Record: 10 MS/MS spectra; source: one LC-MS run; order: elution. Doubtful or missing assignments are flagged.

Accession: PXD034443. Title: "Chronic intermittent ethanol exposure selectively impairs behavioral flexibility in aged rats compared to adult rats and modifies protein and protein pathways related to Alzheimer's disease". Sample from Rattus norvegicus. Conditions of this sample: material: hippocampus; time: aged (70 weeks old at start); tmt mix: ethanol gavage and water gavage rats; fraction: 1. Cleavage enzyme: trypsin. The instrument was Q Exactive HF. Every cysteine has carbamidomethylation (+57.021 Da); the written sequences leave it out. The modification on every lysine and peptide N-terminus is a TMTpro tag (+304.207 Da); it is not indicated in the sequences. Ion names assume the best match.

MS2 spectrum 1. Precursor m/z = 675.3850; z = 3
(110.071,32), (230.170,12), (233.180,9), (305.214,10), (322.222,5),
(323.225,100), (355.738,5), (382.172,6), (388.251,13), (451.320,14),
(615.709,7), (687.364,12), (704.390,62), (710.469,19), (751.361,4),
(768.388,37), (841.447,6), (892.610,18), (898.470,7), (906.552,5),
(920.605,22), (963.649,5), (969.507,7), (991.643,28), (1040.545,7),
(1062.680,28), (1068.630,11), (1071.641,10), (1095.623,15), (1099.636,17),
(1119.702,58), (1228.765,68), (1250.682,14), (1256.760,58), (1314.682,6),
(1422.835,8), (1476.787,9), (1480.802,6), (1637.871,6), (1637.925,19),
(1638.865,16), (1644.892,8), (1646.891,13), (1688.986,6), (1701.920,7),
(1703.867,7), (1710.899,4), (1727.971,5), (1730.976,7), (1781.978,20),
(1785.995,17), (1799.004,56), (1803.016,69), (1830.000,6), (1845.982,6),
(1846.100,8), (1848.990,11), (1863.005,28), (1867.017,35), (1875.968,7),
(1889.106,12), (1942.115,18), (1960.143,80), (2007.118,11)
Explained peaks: -
Proposed peptide: none found

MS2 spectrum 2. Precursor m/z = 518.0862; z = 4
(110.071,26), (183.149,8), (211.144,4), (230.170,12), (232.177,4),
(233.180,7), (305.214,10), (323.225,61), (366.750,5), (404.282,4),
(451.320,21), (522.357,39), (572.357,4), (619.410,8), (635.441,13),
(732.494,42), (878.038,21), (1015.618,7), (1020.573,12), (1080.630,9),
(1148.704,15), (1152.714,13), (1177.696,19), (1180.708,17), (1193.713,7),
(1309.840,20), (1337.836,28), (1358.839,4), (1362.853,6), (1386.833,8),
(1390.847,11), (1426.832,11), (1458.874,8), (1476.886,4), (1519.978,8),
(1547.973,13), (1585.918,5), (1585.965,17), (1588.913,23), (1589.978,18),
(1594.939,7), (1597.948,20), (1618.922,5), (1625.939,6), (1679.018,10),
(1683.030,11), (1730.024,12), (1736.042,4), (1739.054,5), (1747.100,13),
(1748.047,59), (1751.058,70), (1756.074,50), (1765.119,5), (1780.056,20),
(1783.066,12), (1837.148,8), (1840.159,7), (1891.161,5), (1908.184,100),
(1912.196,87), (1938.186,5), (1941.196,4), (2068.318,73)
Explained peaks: -
Proposed peptide: not identified

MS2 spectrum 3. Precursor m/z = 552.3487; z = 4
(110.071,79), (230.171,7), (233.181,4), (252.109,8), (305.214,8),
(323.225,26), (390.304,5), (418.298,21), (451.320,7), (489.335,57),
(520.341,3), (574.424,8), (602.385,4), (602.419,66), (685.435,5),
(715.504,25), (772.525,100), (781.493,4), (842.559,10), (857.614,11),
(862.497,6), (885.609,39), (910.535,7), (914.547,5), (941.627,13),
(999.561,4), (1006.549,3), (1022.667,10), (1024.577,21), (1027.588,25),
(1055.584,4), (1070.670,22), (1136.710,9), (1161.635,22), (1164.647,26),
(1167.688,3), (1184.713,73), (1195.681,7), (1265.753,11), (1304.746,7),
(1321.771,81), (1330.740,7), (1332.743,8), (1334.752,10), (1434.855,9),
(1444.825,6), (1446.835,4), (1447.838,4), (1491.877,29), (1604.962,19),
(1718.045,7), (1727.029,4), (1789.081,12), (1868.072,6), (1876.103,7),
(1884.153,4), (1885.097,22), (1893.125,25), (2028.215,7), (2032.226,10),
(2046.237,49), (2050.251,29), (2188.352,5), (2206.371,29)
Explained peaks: 1434.86 is y11, 1491.88 is y12, 1604.96 is y13, 1718.05 is y14, 1789.08 is y15, 418.30 is b1, 489.34 is b2, 602.42 is b3, 715.50 is b4, 772.53 is b5, 1167.69 is b10-H2O, 390.30 is a1, 574.42 is a3, 2206.37 is parent, 305.21 is intact tag
Proposed peptide: IALLGDAAVGKTSLLR
How sure: 60%
Lower-ranked matches: other (prob. 40%)

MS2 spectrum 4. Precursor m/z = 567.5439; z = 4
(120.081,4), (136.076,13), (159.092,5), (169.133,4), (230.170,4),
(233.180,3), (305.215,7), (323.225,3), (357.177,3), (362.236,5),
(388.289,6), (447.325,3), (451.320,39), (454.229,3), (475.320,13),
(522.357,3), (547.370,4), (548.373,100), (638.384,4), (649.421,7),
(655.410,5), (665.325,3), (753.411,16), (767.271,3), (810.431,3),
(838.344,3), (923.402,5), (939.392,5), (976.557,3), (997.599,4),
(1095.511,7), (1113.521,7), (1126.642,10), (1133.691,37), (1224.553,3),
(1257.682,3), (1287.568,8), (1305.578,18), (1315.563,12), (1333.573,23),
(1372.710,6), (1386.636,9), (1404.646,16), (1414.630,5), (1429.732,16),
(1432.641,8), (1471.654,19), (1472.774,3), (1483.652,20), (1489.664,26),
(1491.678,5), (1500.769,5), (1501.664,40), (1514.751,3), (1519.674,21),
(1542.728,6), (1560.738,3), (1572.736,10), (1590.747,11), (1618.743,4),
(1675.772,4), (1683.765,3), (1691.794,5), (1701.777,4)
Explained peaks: -
Proposed peptide: unassigned

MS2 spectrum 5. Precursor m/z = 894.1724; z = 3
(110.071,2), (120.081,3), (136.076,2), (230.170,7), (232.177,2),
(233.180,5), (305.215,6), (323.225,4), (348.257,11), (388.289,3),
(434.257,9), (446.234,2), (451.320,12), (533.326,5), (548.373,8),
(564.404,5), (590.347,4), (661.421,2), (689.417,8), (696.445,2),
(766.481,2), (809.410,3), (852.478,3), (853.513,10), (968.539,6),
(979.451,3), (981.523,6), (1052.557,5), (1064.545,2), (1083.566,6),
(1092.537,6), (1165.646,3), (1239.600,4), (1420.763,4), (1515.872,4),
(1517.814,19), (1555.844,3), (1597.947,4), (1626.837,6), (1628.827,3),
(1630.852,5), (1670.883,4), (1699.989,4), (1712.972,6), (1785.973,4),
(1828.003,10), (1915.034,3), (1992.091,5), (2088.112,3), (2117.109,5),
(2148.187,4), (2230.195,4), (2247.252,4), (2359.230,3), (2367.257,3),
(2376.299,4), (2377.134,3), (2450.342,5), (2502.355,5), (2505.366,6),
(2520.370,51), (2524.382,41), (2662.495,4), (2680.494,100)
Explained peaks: -
Proposed peptide: unidentified

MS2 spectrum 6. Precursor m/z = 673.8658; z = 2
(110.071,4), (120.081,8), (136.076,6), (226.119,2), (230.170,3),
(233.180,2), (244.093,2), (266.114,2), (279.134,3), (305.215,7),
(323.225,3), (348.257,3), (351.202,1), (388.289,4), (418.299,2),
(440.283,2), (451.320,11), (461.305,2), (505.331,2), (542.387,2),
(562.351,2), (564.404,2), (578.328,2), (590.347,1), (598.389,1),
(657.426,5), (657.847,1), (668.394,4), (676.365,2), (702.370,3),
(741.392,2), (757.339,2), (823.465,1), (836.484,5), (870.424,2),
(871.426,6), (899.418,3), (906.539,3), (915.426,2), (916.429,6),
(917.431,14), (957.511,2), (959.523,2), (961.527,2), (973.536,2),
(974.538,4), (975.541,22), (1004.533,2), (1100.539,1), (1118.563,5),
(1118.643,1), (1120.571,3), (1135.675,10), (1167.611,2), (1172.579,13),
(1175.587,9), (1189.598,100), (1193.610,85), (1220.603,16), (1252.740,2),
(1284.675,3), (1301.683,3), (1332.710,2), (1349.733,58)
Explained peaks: -
Proposed peptide: unassigned

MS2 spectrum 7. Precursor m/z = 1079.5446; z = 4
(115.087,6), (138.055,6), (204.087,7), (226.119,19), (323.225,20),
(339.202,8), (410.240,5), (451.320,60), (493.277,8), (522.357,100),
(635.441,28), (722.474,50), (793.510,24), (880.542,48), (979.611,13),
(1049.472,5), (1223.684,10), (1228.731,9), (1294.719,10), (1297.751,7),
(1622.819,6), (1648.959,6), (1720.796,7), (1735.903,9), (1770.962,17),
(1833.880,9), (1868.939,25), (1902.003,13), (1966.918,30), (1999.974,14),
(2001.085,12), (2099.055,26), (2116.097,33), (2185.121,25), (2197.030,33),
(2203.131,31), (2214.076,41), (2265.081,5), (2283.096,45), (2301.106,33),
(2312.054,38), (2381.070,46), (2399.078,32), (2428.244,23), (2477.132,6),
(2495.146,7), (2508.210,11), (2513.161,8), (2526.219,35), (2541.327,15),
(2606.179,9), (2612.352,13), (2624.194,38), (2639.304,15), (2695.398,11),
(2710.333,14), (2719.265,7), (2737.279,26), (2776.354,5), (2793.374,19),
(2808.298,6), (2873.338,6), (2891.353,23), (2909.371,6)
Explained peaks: -
Proposed peptide: no reliable match

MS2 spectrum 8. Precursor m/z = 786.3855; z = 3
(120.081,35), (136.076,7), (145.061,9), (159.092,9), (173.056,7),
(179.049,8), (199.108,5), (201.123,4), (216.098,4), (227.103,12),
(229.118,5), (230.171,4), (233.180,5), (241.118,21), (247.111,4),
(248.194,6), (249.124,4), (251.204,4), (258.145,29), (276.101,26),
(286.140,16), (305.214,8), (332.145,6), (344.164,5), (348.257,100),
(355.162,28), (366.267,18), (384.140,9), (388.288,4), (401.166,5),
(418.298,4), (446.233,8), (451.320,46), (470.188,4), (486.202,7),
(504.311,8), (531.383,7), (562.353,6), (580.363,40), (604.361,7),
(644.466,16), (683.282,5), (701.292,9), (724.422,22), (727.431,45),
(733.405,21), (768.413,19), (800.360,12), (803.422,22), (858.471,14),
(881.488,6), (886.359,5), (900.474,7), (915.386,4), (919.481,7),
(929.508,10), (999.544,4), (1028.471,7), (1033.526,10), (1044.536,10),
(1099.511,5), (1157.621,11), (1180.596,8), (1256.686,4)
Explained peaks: -
Proposed peptide: not identified

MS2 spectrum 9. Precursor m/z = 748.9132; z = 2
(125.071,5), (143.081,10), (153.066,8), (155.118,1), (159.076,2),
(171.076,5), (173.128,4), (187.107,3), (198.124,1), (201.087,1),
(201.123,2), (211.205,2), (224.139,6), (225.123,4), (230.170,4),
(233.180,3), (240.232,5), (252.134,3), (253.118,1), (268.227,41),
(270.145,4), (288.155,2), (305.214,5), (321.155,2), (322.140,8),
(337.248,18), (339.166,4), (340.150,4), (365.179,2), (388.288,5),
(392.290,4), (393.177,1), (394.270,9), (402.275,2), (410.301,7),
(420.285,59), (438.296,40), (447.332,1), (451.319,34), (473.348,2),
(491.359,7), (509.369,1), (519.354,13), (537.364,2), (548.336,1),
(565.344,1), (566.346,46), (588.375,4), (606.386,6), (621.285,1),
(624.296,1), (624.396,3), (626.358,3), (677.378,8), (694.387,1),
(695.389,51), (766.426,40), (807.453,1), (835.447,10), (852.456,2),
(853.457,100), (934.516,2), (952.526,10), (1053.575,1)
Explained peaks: -
Proposed peptide: none found

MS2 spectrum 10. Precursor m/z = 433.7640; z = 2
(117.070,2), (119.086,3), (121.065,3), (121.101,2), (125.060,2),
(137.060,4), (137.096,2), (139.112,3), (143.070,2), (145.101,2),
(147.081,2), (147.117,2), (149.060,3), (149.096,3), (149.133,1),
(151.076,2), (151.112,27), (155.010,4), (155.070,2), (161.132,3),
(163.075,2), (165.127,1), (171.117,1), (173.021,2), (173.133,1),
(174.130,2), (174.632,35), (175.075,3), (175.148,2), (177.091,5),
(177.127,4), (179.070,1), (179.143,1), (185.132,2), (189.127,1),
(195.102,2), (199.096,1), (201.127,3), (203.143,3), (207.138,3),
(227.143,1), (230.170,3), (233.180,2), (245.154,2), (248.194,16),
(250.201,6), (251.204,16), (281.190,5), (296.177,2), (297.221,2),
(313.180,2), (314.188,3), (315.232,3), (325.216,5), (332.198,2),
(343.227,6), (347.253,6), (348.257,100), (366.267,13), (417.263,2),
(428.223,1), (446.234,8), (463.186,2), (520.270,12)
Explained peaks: -
Proposed peptide: none found